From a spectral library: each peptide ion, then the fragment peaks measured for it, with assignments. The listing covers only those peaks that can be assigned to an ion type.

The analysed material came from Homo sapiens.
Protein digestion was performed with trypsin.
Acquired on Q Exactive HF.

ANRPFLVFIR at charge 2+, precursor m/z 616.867
112.087 : 4 imm R-NH3
120.081 : 100 imm F
158.092 : 5 a2
175.119 : 28 y1
186.087 : 5 b2
271.176 : 4 y2-NH3
314.193 : 4 a3
325.161 : 3 b3-NH3
342.188 : 21 b3
435.272 : 3 y3
446.277 : 3 y7 2+
515.814 : 5 y8-NH3 2+
534.341 : 3 y4
607.860 : 3 prec-H2O 2+
608.357 : 7 prec-NH3 2+
647.424 : 3 y5
699.392 : 4 b6
770.465 : 3 a7
798.462 : 10 b7
891.545 : 38 y7
945.531 : 10 b8
1030.620 : 11 y8-NH3
1058.614 : 5 b9
ID confidence: 99%